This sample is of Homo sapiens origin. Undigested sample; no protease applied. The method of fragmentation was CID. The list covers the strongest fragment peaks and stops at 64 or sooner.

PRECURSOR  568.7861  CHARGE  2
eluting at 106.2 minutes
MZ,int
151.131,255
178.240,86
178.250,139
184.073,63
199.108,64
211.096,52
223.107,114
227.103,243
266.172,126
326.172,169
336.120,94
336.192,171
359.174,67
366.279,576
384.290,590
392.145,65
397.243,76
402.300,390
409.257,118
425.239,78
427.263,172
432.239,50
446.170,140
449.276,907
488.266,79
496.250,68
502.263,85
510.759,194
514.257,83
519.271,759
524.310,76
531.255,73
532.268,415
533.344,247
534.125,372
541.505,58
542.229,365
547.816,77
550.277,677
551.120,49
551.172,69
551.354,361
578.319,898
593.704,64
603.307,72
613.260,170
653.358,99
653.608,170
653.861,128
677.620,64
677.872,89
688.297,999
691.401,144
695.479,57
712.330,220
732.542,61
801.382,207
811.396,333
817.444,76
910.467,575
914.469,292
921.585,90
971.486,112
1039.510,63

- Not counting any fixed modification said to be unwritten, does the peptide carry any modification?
  No modification to report.

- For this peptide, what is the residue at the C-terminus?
  F (phenylalanine).

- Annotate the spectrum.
  223.11: y2
336.19: y3
359.17: int(NML)
446.17: b4
449.28: y4
542.23: b5-17
578.32: y5
688.30: b6
691.40: y6
801.38: b7
914.47: b8
971.49: b9

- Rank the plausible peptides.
  AENMLEILGF
Probability correct: 99%

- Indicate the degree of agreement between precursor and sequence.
  The theoretical value, m/z 568.7864, yields a relative error of -0.6 ppm.